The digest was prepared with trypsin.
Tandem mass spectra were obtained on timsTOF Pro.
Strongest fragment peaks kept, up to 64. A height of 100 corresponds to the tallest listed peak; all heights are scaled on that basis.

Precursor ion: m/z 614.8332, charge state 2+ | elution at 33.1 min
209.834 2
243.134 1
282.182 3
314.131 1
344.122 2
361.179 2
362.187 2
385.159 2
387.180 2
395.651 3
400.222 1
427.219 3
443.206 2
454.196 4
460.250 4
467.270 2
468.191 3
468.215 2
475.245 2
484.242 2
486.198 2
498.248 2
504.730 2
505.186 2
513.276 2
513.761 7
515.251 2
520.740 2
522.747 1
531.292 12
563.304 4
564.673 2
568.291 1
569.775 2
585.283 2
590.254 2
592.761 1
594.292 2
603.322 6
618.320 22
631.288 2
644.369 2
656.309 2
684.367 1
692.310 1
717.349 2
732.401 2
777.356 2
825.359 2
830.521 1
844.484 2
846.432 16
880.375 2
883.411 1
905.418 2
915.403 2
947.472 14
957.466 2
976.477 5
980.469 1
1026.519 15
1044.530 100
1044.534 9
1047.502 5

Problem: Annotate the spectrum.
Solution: b3 282.18, y3 361.18, int(IPTD) 427.22, y4 460.25, b5 498.25, y5-H2O 513.28, y10-H2O++ 513.76, y5 531.29, int(PTDLSA) 585.28, y6 618.32, y8 846.43, y9 947.47, y10-H2O 1026.52, y10 1044.53

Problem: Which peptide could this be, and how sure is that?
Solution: AIPTDLSAVADR (firm)

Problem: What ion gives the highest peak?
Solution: Peak at m/z 1044.530, assigned y10: the last 10 residues (PTDLSAVADR), charge 1+.

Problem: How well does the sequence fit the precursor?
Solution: Calculated m/z 614.8302 implies an error of +4.8 ppm.